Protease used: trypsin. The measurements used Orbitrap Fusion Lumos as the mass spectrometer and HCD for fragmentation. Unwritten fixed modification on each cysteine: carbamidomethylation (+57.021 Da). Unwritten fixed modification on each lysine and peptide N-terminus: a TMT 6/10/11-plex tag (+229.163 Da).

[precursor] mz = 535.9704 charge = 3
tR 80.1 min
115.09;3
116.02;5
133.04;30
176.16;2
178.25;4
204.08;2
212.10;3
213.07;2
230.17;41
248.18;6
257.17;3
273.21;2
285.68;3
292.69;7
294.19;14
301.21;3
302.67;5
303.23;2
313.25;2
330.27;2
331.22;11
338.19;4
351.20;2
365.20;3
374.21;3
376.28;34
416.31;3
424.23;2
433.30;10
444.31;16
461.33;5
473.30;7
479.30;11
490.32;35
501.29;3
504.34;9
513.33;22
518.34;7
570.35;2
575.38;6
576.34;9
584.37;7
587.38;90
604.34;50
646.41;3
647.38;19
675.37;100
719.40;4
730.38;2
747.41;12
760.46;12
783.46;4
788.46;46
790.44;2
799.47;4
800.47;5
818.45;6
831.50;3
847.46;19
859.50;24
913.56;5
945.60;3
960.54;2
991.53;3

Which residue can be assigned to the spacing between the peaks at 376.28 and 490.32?
Measured gap 114.04 versus residue mass 114.04: a match to asparagine (N).

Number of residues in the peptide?
The peptide has 10 residues.

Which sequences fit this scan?
TLCALACPNK
Estimated confidence: 0.99

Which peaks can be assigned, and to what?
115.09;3 none
116.02;5 none
133.04;30 C(cam) immonium
176.16;2 none
178.25;4 none
204.08;2 none
212.10;3 PN internal
213.07;2 none
230.17;41 tag ion
248.18;6 none
257.17;3 none
273.21;2 none
285.68;3 y3-NH3++
292.69;7 none
294.19;14 y3++
301.21;3 none
302.67;5 none
303.23;2 a1
313.25;2 none
330.27;2 none
331.22;11 b1
338.19;4 none
351.20;2 none
365.20;3 none
374.21;3 y4++
376.28;34 y1
416.31;3 a2
424.23;2 none
433.30;10 none
444.31;16 b2
461.33;5 none
473.30;7 y2-NH3
479.30;11 none
490.32;35 y2
501.29;3 none
504.34;9 none
513.33;22 none
518.34;7 none
570.35;2 y3-NH3
575.38;6 none
576.34;9 a3
584.37;7 none
587.38;90 y3
604.34;50 b3
646.41;3 none
647.38;19 a4
675.37;100 b4
719.40;4 none
730.38;2 y4-NH3
747.41;12 y4
760.46;12 a5
783.46;4 none
788.46;46 b5
790.44;2 none
799.47;4 none
800.47;5 none
818.45;6 y5
831.50;3 a6
847.46;19 none
859.50;24 b6
913.56;5 none
945.60;3 none
960.54;2 none
991.53;3 none

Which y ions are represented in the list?
y1, y2, y3, y4 and y5.

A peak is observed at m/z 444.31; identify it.
The ion b2 gives the peak at m/z 444.31; it corresponds to the first 2 residues (TL), charge 1+.